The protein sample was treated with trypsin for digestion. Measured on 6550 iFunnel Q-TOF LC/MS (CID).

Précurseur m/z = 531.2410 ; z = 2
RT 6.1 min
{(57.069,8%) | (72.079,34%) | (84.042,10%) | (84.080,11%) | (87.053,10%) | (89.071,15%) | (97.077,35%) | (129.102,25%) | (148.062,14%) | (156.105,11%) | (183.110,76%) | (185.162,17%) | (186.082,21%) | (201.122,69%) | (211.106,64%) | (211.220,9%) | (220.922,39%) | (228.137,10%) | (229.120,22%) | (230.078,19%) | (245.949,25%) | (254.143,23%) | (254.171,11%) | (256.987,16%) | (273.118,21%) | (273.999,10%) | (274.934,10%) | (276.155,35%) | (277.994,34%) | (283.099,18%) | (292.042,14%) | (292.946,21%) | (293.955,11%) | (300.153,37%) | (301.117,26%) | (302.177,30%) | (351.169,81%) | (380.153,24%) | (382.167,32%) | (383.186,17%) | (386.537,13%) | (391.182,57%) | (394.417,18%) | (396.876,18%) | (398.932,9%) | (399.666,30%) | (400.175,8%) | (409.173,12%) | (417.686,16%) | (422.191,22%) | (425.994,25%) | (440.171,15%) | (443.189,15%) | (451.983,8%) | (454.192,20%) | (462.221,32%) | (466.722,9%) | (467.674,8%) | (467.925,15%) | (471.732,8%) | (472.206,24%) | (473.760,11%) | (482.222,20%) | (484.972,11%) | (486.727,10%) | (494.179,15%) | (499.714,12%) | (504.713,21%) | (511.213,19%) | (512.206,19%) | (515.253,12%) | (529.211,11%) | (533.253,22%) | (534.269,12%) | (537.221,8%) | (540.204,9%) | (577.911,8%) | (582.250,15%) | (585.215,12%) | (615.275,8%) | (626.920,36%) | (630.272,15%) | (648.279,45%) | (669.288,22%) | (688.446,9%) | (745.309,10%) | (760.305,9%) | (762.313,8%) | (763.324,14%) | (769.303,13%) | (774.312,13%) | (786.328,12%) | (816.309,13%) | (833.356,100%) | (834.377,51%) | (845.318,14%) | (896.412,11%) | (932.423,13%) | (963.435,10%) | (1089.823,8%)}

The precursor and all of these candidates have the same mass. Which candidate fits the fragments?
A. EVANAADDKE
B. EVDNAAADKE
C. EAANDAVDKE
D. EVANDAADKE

D = EVANDAADKE. Looking at matched b and y ions, we get 11 for A, 10 for B, 6 for C and 13 for D.

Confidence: 99%
Fragment ions:
- V immonium, 72.079
- K-17 immonium, 84.080
- y1, 148.062
- a2, 201.122
- b2-18, 211.106
- b2, 229.120
- y2, 276.155
- b3, 300.153
- AND internal, 301.117
- y3, 391.182
- y4, 462.221
- y9^2, 466.722
- b5-18, 511.213
- b5-17, 512.206
- y5-18, 515.253
- y5, 533.253
- b6-18, 582.250
- y6-18, 630.272
- y6, 648.279
- y7-17, 745.309
- y7, 762.313
- b8-17, 769.303
- b8, 786.328
- y8, 833.356
- b9-18, 896.412
- y9, 932.423